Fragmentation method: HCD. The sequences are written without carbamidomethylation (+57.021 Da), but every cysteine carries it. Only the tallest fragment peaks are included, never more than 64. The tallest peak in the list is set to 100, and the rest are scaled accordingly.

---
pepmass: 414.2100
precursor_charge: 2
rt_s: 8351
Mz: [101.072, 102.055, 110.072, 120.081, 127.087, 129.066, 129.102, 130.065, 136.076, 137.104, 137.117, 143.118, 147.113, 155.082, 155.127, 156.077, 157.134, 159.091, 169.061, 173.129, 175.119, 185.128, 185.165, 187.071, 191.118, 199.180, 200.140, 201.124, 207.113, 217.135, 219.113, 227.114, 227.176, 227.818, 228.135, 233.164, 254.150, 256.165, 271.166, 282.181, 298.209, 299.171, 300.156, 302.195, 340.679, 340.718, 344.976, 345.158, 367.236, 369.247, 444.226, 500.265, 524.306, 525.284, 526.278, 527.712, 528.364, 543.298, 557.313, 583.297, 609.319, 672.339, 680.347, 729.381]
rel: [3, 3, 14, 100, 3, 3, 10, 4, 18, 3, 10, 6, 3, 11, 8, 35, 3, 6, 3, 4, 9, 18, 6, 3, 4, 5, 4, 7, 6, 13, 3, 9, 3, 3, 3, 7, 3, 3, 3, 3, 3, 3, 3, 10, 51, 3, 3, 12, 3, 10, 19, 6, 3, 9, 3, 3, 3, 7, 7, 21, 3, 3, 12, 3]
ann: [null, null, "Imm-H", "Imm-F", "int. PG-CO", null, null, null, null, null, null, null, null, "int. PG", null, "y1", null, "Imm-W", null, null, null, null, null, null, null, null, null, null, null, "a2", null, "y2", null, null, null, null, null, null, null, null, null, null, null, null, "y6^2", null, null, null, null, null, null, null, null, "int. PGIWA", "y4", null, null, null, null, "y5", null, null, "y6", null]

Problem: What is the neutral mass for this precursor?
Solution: (m/z − 1.00728) × 2 = 826.405 Da.

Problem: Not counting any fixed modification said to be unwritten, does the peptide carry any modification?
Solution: The answer is no.

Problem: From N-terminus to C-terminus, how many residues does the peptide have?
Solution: It has 7 residues.

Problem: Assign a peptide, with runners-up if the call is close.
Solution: FPGIWAH, probability 0.90

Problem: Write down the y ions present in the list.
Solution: y1, y2, y4, y5 and y6.

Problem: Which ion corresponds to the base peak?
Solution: The peak at m/z 120.081 is Imm-F: the immonium ion of phenylalanine.